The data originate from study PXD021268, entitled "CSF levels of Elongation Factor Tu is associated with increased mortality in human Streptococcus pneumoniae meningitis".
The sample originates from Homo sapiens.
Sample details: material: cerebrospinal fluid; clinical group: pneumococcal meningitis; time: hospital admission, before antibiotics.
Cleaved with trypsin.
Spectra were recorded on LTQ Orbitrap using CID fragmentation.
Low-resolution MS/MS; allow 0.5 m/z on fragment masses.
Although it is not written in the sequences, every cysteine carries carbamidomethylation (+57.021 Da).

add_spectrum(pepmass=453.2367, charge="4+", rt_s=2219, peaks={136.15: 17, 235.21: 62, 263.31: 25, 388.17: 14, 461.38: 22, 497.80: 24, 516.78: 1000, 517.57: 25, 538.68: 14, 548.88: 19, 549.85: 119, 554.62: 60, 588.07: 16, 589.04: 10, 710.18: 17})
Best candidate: unassigned